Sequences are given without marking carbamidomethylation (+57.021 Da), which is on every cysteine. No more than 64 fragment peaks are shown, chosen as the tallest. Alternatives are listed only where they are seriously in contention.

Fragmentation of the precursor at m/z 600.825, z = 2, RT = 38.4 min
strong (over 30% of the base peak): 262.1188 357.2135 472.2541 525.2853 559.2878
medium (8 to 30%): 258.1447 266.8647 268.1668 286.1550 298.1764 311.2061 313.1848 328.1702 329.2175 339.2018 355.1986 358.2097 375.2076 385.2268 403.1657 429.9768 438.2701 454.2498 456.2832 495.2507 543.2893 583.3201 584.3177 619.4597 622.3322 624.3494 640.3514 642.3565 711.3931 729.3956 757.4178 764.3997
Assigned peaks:
b3 258.1447
y2 262.1188
internal PLG 268.1668
internal VW 286.1550
internal SPL 298.1764
a4 329.2175
b4-H2O 339.2018
internal SPLG 355.1986
b4 357.2135
y3 375.2076
internal VVW 385.2268
b5-H2O 438.2701
b5 456.2832
y4 472.2541
y5 559.2878
b6-H2O 624.3494
b6 642.3565
b7-H2O 711.3931
b7 729.3956
Ranking:
* VGTVVWSPLGW	99%
Elemental formula: C59H85N13O14
Share of listed intensity explained: 73%
Bonds covered: 7 of 10
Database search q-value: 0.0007
Peptide ends: one end was not made by the enzyme

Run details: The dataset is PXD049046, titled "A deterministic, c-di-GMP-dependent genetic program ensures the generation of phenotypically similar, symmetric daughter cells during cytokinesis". Species: Myxococcus xanthus. Peptides were produced with trypsin as the protease. Mass spectrometer Orbitrap Exploris 480, fragmentation HCD.